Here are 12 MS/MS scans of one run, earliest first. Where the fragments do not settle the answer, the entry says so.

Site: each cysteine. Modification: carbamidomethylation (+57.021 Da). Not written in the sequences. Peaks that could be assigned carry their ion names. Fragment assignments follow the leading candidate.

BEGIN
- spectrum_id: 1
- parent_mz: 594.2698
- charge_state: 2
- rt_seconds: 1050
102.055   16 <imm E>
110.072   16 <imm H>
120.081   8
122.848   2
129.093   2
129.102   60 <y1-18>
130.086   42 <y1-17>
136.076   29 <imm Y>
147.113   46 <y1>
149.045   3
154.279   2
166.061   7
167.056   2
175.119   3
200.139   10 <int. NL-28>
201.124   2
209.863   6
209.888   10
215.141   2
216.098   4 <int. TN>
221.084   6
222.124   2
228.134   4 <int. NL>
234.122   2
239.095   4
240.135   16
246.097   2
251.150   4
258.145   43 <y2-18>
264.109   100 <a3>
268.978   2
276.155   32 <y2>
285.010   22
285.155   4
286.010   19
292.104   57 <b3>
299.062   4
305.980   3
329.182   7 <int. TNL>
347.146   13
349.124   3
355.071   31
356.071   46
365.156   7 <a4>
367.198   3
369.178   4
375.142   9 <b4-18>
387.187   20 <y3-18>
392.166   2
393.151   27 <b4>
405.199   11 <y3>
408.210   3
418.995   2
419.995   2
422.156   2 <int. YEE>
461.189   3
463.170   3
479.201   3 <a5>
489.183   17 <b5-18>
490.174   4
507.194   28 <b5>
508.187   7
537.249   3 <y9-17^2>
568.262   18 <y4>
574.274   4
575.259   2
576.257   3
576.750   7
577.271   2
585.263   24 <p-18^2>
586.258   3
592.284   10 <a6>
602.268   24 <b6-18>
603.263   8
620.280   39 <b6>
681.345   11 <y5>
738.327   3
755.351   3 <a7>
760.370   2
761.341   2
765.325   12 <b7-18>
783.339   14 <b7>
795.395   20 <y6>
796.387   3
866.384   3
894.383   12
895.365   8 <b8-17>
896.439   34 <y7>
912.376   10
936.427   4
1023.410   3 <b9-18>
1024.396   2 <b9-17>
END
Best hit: D(-18.01)GHTNLYEEK
Conf.: 0.85
Modifications: dehydration on D1
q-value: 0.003
Species: Clostridioides difficile
Neutral mass: 1186.525 Da
Order not fixed by the main ion series: D1-H3

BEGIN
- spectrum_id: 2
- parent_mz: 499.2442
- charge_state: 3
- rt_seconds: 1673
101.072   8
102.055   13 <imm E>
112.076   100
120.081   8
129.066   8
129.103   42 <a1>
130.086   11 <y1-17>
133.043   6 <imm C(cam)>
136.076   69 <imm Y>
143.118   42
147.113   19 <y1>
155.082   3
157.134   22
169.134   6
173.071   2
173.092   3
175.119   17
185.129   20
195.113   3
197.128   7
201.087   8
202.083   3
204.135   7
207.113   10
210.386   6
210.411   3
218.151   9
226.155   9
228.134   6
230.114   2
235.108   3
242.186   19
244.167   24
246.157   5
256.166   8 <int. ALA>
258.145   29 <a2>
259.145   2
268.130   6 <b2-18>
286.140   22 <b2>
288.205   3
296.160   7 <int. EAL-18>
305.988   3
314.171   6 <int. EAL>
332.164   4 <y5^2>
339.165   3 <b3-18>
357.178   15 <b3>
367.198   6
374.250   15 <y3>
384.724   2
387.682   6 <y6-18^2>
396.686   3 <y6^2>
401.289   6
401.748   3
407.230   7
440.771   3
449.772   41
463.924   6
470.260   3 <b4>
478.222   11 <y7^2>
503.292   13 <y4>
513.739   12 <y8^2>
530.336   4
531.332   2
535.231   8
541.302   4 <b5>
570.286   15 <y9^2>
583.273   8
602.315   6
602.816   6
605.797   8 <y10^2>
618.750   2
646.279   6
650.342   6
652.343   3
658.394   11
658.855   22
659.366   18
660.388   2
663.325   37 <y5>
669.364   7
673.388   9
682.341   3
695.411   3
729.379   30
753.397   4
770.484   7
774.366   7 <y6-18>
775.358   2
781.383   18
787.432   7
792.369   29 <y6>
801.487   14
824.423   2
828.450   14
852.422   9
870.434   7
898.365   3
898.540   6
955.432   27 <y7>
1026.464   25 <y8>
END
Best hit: (+27.99)-KEALAYECEARK
Conf.: 0.50
Runners-up: K(+27.99)EALAYECEARK, probability 0.20
These differ only in where the modification sits.
Neutral mass: 1494.711 Da

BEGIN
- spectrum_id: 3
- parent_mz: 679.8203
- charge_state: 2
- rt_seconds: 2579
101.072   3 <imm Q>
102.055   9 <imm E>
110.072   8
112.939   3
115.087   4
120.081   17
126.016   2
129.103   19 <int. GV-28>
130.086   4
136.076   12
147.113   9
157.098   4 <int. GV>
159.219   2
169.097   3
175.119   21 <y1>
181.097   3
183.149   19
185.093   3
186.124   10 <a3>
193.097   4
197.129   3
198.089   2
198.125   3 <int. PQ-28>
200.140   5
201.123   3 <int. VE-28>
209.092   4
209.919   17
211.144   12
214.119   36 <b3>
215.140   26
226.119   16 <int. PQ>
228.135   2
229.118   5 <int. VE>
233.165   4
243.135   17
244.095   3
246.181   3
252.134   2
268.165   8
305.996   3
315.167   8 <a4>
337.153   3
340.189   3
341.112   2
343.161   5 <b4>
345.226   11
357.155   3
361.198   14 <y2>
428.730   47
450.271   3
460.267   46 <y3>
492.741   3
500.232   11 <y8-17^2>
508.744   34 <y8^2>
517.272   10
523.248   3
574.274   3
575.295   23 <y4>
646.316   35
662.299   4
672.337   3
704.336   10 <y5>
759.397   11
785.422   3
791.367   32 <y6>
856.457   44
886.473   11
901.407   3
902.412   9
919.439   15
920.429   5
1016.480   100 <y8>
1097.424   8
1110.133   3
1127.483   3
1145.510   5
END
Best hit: GGVEPQSEN(+0.98)VWR
Conf.: 0.99
Modifications: deamidation on N9
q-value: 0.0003
Species: Clostridioides difficile
Neutral mass: 1357.626 Da
Order not fixed by the main ion series: G1-V3, P5-Q6

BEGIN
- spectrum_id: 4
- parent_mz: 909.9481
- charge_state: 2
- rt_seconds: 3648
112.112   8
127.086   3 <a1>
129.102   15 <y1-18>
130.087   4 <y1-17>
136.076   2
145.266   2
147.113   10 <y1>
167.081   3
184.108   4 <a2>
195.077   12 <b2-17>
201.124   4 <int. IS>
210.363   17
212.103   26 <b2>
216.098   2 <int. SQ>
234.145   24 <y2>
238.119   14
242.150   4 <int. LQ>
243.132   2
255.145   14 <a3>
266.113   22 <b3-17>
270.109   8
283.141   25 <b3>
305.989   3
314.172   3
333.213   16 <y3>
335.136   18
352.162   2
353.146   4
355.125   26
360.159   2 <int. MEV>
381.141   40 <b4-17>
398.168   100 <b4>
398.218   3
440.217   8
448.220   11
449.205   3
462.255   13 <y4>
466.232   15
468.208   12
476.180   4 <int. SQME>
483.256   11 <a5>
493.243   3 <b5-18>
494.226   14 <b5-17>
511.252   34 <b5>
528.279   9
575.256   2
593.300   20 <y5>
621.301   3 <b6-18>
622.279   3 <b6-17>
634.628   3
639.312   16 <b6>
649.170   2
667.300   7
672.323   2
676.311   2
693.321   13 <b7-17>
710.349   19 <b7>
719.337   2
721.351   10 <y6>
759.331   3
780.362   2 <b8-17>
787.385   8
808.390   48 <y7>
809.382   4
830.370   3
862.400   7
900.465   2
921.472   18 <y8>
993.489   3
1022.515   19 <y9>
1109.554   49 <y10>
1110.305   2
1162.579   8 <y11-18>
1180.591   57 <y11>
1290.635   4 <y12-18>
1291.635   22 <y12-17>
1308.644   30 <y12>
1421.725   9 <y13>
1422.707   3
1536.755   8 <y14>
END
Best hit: (+26.02)-QGADLQASTISQMEVSK
Conf.: 0.40
Neutral mass: 1817.882 Da

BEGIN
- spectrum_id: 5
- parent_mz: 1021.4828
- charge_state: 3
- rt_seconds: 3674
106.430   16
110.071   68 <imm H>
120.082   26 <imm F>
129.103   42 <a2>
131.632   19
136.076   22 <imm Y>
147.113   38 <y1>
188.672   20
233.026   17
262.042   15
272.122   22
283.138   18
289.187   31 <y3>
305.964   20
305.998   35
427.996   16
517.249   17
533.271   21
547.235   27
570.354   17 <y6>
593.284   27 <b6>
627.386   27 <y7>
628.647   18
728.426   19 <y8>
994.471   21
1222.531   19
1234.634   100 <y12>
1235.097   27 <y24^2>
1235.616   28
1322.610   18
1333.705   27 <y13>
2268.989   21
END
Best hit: GVAPMHYAFM(+15.99)GGGGNQHVFTEETGPAIAAK with an M+1 precursor
Conf.: 0.85
Modifications: oxidation on M10
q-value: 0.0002
Species: Clostridioides difficile
Neutral mass: 3061.427 Da (M+1 peak)
Order not fixed by the main ion series: G1-H6, Y7-H17, F19-E22, P25-I27

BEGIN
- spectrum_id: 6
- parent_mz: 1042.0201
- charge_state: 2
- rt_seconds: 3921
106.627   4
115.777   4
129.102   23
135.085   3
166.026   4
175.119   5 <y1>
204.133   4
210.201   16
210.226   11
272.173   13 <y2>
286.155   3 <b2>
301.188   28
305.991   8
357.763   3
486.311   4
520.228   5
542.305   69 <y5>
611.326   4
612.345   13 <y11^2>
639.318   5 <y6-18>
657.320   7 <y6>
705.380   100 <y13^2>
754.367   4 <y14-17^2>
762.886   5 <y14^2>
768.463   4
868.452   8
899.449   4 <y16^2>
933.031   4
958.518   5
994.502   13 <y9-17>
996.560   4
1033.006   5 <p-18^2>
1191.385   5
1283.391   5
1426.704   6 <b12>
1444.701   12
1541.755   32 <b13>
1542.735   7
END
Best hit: VWICN(+0.98)GEVLPTRDGVNPR
Conf.: 0.90
Modifications: deamidation on N5
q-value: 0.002
Species: Clostridioides difficile
Neutral mass: 2082.026 Da
Order not fixed by the main ion series: V1-W2, I3-C4, G6-E7, V8-R12, G14-N16

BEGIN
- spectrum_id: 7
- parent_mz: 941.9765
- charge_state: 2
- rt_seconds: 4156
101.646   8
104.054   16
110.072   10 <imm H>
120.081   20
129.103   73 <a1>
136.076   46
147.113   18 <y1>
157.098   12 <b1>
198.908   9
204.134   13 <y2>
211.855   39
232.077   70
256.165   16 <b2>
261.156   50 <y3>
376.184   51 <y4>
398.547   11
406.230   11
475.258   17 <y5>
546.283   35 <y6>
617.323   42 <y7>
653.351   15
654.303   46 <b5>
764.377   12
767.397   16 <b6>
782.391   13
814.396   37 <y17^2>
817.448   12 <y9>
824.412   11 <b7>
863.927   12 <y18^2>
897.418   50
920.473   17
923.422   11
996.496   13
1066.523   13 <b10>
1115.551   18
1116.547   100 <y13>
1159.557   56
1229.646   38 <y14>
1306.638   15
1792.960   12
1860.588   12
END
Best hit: (+43.01)-IVTCHLGNGASIAAVDGGK
Conf.: 0.85
Modifications: carbamylation on the N-terminus
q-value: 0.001
Species: Clostridioides difficile
Neutral mass: 1881.938 Da
Order not fixed by the main ion series: T3-H5, N8-A10, S11-I12

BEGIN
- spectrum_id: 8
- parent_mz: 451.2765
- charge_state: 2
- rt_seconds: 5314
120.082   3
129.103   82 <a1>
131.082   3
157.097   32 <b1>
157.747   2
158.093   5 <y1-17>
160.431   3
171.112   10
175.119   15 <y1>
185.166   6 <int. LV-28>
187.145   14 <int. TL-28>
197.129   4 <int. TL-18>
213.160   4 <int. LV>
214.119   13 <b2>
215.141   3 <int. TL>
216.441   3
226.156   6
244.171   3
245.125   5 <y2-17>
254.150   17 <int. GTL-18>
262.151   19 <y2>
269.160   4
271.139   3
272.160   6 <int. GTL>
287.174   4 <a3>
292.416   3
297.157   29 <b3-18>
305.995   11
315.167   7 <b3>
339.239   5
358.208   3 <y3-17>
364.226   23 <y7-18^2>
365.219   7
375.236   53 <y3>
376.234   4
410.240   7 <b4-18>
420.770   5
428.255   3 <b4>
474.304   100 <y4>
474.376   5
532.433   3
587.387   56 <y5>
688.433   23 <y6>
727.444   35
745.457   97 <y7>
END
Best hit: (+43.01)-LGTLVLSR
Conf.: 0.90
Modifications: carbamylation on the N-terminus
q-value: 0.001
Species: Clostridioides difficile
Neutral mass: 900.538 Da
Order not fixed by the main ion series: none

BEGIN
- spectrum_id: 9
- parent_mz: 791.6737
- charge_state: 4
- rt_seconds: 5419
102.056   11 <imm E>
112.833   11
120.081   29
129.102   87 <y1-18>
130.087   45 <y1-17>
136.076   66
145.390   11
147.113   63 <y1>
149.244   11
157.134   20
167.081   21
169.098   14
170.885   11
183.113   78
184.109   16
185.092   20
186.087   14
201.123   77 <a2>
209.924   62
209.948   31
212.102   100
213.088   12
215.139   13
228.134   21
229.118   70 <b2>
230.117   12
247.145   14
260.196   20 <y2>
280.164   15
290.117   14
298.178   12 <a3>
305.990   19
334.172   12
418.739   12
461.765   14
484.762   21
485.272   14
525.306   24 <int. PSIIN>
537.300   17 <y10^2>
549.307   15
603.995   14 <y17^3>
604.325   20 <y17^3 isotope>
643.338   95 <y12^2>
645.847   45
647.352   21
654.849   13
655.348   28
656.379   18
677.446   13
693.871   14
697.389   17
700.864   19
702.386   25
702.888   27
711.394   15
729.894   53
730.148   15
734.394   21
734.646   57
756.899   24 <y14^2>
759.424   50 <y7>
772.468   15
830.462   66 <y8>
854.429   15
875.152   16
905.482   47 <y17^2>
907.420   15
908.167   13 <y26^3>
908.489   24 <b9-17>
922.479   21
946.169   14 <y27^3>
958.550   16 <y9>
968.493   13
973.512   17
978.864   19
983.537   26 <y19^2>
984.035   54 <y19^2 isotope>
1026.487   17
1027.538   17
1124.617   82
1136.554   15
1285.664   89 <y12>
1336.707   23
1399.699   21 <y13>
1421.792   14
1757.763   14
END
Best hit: LDPNTGTLIRDGVPSIINPDDKAGLEEAIK with an M+2 precursor
Conf.: 0.85
Modifications: none
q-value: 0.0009
Species: Clostridioides difficile
Neutral mass: 3162.666 Da (M+2 peak)
Order not fixed by the main ion series: L1-D2, T5-D11, G12-V13, P14-I16, P19-D20, G24-A28

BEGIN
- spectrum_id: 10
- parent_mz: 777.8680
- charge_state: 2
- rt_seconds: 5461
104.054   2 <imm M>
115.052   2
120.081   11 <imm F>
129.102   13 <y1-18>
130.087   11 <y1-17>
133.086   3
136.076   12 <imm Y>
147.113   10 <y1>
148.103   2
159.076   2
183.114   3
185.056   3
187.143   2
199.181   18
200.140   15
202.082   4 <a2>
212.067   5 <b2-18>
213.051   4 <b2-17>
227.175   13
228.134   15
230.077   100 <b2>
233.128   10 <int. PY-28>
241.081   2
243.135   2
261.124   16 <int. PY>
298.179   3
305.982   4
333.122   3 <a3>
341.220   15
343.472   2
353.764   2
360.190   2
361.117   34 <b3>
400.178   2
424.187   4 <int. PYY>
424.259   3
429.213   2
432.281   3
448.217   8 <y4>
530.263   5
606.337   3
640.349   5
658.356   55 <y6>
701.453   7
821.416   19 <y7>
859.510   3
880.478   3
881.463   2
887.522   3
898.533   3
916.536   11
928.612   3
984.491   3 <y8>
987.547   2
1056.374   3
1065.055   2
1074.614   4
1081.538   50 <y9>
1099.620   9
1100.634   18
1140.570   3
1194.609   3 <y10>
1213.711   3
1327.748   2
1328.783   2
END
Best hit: DNMIPYYPLGN(-17.03)FK
Conf.: 0.70
Neutral mass: 1553.721 Da

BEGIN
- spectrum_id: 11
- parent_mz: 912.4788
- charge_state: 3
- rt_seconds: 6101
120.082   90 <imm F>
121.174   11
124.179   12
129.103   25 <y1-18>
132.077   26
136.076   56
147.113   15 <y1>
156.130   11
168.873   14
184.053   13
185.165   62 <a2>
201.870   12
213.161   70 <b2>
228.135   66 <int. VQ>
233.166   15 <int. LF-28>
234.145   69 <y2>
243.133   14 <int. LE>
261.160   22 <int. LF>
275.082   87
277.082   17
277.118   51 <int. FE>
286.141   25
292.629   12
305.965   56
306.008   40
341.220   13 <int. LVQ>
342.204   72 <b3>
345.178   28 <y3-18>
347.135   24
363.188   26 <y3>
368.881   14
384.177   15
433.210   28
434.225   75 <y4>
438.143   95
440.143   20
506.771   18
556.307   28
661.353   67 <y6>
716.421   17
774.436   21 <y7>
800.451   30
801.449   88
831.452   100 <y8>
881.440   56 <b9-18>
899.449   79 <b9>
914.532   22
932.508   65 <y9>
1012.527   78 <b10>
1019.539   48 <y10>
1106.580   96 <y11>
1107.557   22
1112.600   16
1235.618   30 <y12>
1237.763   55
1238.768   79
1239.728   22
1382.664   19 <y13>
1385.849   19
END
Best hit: VLEVNGDTALVQLFESSTGINLAESK with an M+1 precursor
Conf.: 0.99
Modifications: none
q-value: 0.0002
Species: Clostridioides difficile
Neutral mass: 2734.415 Da (M+1 peak)
Order not fixed by the main ion series: V1-L2, V4-A9, V11-L13, N21-L22

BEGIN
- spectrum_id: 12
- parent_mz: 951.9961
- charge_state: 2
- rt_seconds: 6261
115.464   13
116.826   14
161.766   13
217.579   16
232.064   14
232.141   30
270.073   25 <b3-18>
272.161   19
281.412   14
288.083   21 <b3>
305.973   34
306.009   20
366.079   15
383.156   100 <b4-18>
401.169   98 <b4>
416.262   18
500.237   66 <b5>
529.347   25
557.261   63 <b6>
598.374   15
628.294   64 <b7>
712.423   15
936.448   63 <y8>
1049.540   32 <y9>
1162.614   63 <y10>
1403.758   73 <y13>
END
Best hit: (+27.99)-DGSLVGAILINDLSCTVK
Conf.: 0.40
Neutral mass: 1901.978 Da

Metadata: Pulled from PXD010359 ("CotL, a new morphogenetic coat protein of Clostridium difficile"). The biological source of the sample is Clostridioides difficile 630. Conditions of this sample: strain: 630; material: spores; extract: total spore proteins, urea 8 M. The digesting enzyme was trypsin. Acquisition: HCD on Q Exactive HF.